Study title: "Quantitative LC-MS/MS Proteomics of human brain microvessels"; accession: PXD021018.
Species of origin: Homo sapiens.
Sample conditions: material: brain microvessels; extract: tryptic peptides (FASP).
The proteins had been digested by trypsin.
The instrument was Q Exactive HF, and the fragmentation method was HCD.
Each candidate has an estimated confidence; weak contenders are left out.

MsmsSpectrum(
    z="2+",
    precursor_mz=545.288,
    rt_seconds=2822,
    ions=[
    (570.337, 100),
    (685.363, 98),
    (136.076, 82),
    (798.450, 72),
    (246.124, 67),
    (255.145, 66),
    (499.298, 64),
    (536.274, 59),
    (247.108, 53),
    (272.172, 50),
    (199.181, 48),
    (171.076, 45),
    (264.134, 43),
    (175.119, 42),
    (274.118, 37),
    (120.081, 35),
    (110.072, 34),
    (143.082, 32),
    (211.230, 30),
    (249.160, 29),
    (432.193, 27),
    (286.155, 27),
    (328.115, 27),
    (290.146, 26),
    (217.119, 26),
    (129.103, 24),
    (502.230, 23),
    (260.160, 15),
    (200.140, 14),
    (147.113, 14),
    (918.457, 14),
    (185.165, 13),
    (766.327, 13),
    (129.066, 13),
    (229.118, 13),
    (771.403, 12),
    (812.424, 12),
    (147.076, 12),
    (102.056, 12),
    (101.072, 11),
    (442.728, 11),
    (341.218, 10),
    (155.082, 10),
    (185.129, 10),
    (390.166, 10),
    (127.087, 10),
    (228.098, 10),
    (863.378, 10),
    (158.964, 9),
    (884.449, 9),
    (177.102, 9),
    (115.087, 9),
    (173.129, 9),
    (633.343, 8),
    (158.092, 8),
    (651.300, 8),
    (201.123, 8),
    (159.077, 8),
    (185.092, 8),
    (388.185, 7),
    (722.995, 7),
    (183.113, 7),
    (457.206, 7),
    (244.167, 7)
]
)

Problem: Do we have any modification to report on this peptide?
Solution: None to report.

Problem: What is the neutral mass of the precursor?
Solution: From (m/z − 1.00728) × 2 we get 1088.561 Da.

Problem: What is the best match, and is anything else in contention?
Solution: QYLDAGGIPR
How sure: firm, 99%
Runners-up: none

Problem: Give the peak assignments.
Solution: y6 = 570.337, y7 = 685.363, Imm-Y = 136.076, y8 = 798.450, y2-NH3 = 255.145, y5 = 499.298, y2 = 272.172, a2 = 264.134, y1 = 175.119, b2-H2O = 274.118, b4-H2O = 502.230, AG internal = 129.066, LD internal = 229.118, a1 = 101.072, y1-NH3 = 158.092, LD-CO internal = 201.123, b3-NH3 = 388.185